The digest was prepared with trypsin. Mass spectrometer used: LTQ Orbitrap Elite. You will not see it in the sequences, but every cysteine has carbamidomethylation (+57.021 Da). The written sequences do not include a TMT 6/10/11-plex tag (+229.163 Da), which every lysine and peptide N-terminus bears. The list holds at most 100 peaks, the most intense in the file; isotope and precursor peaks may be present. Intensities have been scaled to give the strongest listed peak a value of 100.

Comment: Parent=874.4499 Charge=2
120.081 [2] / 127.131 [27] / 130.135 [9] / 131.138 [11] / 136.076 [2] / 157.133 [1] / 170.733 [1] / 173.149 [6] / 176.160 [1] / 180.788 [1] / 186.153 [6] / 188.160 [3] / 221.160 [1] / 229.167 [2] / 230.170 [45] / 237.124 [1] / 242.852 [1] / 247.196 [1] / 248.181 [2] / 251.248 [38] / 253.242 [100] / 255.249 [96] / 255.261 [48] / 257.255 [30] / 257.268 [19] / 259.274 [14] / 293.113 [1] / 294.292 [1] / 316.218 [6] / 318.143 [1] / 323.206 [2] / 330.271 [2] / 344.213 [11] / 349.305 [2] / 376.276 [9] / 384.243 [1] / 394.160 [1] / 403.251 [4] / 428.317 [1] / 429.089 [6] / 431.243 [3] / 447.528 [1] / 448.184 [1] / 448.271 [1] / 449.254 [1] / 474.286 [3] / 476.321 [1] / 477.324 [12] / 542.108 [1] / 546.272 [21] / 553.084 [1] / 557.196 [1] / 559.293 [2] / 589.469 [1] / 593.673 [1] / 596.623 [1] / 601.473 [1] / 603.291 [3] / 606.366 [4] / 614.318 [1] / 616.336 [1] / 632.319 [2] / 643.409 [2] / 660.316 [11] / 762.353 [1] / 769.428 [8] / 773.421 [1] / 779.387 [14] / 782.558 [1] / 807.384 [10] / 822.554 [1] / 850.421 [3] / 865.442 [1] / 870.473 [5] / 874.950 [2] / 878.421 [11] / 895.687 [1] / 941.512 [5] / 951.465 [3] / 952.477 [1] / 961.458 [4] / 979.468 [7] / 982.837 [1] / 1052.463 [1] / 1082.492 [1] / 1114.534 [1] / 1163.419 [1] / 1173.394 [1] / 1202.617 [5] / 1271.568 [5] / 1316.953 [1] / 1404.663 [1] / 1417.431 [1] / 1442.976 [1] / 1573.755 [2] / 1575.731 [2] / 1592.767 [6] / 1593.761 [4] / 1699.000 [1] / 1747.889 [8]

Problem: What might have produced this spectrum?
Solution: NSDGGFATYETK (almost certain, 99%)

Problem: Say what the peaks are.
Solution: 120.081: imm. F; 127.131: tag reporter; 130.135: tag reporter; 131.138: tag reporter; 136.076: imm. Y; 230.170: cleaved tag; 316.218: a1; 344.213: b1; 376.276: y1; 394.160: int. TYE; 403.251: a2; 431.243: b2; 477.324: y2; 546.272: b3; 603.291: b4; 606.366: y3; 632.319: a5; 660.316: b5; 769.428: y4; 779.387: a6; 807.384: b6; 850.421: a7; 865.442: precursor-H2O²⁺; 870.473: y5; 878.421: b7; 941.512: y6; 961.458: b8-H2O; 979.468: b8; 1202.617: y9; 1271.568: b10; 1747.889: precursor

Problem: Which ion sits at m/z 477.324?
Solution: m/z 477.324: y2, the last 2 residues (TK), charge 1+.

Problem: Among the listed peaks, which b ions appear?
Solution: b1, b2, b3, b4, b5, b6, b7, b8 and b10.